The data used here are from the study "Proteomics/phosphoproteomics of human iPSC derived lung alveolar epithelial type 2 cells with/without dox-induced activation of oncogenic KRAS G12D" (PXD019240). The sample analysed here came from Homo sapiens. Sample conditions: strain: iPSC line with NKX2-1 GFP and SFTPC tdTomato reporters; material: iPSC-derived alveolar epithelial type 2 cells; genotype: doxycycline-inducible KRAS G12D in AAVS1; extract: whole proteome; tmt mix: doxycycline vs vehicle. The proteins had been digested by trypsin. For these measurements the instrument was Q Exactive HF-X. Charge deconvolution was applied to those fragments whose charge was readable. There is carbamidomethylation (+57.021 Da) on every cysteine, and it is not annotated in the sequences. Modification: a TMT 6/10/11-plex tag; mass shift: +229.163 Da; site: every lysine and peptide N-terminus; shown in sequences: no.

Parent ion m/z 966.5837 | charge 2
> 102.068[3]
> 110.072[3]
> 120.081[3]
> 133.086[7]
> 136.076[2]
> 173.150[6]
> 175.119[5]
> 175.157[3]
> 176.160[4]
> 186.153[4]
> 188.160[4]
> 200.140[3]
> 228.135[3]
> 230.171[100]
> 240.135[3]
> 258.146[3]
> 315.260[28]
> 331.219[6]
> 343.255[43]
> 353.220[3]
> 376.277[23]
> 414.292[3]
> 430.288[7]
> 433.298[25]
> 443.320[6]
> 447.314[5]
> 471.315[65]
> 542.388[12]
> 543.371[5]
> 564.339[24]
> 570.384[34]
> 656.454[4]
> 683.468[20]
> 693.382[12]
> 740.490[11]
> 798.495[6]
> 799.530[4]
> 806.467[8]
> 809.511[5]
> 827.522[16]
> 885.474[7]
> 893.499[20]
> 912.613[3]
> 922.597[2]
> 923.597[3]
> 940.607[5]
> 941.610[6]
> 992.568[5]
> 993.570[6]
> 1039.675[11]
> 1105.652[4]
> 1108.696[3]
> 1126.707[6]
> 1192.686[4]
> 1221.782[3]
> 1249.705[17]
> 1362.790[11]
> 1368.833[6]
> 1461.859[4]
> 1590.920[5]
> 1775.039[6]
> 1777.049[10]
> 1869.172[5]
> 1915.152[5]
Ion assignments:
ion	m/z
y(1) +K	376.277
y(2) +G	433.298
y(3) +M	564.339
y(4) +E	693.382
y(5) +L	806.467
y(6) +S	893.499
y(7) +V	992.568
y(8) +L	1105.652
y(9) +S	1192.686
y(10) +G	1249.705
y(11) +L	1362.790
y(12) +V	1461.859
b(1) +I	343.255
b(2) +Q	471.315
b(3) +V	570.384
b(4) +L	683.468
b(5) +G	740.490
b(6) +S	827.522
b(7) +L	940.607
b(8) +V	1039.675
b(9) +S	1126.707
b(11) +LE	1368.833
b(6)-H2O	809.511
b(7)-H2O	922.597
b(9)-H2O	1108.696
b(10)-H2O	1221.782
a(1)	315.260
a(2)	443.320
a(3)	542.388
a(6)	799.530
a(7)	912.613
internal QV-CO	200.140
internal QV	228.135
internal LGS-H2O	240.135
internal LGS	258.146
whole tag	230.171
y(7) iso1	993.570
Candidates, best first: {"IQVLGSLVSLEMGK": 0.99}
Monoisotopic mass: 1931.1531 Da
Precursor mass error: -0.1 ppm
Share of listed intensity explained: 81%
Bonds covered: 13 of 13
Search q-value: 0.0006
Protein match: Alpha-aminoadipic semialdehyde dehydrogenase (ALDH7A1, P49419)
Position in protein: 125-138
Order not shown by the fragments: none